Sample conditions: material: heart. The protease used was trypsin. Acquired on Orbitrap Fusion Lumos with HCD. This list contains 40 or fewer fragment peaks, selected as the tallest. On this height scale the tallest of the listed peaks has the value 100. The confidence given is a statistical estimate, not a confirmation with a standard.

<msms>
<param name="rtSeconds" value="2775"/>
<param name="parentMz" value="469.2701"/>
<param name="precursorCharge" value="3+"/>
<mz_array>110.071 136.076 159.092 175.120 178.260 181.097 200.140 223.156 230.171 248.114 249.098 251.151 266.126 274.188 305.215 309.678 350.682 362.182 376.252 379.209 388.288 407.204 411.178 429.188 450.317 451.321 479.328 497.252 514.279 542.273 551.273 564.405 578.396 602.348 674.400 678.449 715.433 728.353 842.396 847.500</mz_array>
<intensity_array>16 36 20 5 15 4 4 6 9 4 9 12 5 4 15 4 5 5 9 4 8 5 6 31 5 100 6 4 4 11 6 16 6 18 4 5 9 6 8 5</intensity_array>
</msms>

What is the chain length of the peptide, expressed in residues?
It contains 8 residues.

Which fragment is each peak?
y1+ +K[+304.2071] at 451.321; y2+ +I at 564.405; y3+ +N at 678.449; b3+ +YQH at 429.188; b4+ +L at 542.273; b5+ +W at 728.353; b6+ +N at 842.396; y4-NH3+ at 847.500; b3-H2O+ at 411.178; a4+ at 514.279; int(HL-CO) at 223.156; int(HL) at 251.151; int(QH) at 266.126; int(QHL) at 379.209; int(HLWN) at 551.273; Imm-H at 110.071; Imm-Y at 136.076; Imm-W at 159.092; cleaved tag at 305.215

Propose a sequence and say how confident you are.
YQHLWNIK[+304.2071]
ID confidence: secure